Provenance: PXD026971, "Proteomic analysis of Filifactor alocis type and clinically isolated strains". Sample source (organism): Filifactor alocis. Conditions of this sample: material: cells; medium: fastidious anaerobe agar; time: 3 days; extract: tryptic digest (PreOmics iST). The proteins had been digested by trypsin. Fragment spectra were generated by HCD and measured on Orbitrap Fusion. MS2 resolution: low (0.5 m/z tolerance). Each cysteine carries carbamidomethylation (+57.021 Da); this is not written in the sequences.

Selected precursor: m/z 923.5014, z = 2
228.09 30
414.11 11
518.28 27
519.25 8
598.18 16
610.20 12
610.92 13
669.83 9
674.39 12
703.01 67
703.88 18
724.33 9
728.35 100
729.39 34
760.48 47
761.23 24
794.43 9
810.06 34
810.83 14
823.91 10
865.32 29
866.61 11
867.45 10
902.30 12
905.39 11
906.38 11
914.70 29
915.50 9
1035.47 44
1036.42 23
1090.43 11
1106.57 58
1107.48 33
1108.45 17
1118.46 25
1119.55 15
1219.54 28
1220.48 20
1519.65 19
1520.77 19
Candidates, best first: {"LNVN[Deamidated]GGAIAIGHPIGASGAR": "98%"}
Modifications: deamidation on N4 | Chemical formula: C79H132N26O25 | Error: +1.4 ppm | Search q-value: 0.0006 | From protein: Acetyl-CoA acetyltransferase (HMPREF0389_00745, D6GPX2) | Order taken from the database: L1-N2, G6-A7, I10-G11, P13-I14, G15-R20
Labelled peaks: 228.09 is b2 | 414.11 is a4 | 518.28 is y6 | 519.25 is y6 13C | 610.20 is b7-NH3 | 674.39 is y15++ | 703.01 is y16++ | 728.35 is y8 | 729.39 is y8 13C | 760.48 is y17++ | 794.43 is b9-NH3 | 810.06 is y18++ | 865.32 is y9 | 905.39 is y10-NH3 | 906.38 is b10-H2O | 914.70 is parent-H2O++ | 1035.47 is y11 | 1036.42 is y11 13C | 1090.43 is a12 | 1106.57 is y12 | 1107.48 is y12 13C | 1118.46 is b12 | 1119.55 is b12 13C | 1219.54 is y13 | 1220.48 is y13 13C | 1519.65 is y17 | 1520.77 is y17 13C